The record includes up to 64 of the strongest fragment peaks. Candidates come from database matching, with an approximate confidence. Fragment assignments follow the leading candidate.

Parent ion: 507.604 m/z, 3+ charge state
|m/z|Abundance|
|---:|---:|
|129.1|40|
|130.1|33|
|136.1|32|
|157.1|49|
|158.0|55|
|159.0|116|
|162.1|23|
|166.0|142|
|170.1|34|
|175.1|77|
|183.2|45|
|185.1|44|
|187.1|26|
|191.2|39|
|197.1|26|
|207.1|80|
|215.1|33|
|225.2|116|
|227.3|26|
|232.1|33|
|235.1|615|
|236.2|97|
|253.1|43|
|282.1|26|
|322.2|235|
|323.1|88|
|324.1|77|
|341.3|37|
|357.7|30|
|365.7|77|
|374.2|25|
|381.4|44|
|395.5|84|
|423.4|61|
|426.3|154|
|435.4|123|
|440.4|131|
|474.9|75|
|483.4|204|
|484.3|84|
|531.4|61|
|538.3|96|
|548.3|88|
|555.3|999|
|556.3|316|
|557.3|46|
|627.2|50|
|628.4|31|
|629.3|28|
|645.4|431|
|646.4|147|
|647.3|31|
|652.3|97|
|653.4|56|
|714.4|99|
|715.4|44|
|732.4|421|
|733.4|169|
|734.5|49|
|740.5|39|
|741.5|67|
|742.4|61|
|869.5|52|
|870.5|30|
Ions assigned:
555.3	b5
645.4	y5
732.4	y6
556.3	b5+i
322.2	y2
733.4	y6+i
426.3	y7-H2O²⁺
646.4	y5+i
440.4	b4
435.4	y7²⁺
652.3	b6
538.3	b5-NH3
548.3	y4
395.5	b7²⁺
175.1	y1
869.5	y7
253.1	b2-NH3
341.3	b3
870.5	y7+i
Sequence: RLAVDPHSPPEFR
Confidence in the match: very strong
Modified residues: none; Elemental formula: C68H105N21O19; Calculated monoisotopic mass: 1519.7896 Da; Explained intensity: 54%; Bond coverage: 9 of 12; Species: Mycolicibacterium smegmatis

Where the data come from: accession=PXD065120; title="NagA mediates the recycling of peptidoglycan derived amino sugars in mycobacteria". Sample from Mycolicibacterium smegmatis. Cells grown in 7H9 to OD600 0.8, lysed by lysozyme, bead-beating and sonication; proteins run briefly on SDS-PAGE, in-gel trypsin digestion; nanoLC on Orbitrap Fusion, HCD, label-free. Conditions of this sample: material: whole cells; medium: Middlebrook 7H9; time: mid-exponential phase (OD600 0.8); genotype: nagA deletion mutant. Cleavage enzyme: trypsin. The instrument was Orbitrap Fusion. The fragment scans are low resolution (about ±0.5 m/z).